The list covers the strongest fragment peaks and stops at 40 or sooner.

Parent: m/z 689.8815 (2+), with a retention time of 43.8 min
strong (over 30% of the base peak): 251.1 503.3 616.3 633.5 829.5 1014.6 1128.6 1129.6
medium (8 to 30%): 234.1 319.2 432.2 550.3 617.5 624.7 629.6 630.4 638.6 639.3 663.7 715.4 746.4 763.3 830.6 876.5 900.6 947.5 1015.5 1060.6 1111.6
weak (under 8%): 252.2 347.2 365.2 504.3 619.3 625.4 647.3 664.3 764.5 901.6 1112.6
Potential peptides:
1. LHNNANVIALSGR [almost certain, 99%]
PTMs: none
Formula: C58H99N21O18
Monoisotopic mass: 1377.7477 Da
Precursor error: +0.5 ppm
Intensity explained: 87%
Backbone bonds with an ion: 10 of 12
Protein match: Ribose-5-phosphate isomerase (mhp594, Q5ZZW3)
Observed mass: 1377.748 Da
Residues the ladder does not order: S11-R13
Peaks accounted for:
234.1  b2-17
251.1  b2
319.2  y3
347.2  b3-18
365.2  b3
432.2  y4
503.3  y5
504.3  y5 isotope
550.3  b5
616.3  y6
617.5  y6 isotope
633.5  y12^2+
647.3  b6-17
664.3  b6
715.4  y7
746.4  b7-17
763.3  b7
764.5  b7 isotope
829.5  y8
830.6  y8 isotope
876.5  b8
900.6  y9
901.6  y9 isotope
947.5  b9
1014.6  y10
1015.5  y10 isotope
1060.6  b10
1111.6  y11-17
1112.6  y11-17 isotope
1128.6  y11
1129.6  y11 isotope

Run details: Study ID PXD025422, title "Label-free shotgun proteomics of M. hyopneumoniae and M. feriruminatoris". The study's record names Mesomycoplasma hyopneumoniae 232 and Mycoplasma feriruminatoris. Conditions of this sample: strain: 232; material: cells; medium: Hayflick medium without glucose with 0.5% sodium pyruvate; time: 48 h growth. The enzyme used for digestion was trypsin. Acquisition details: instrument LTQ Orbitrap Velos, fragmentation CID. Fragment masses are of low resolution, good to about 0.5 m/z.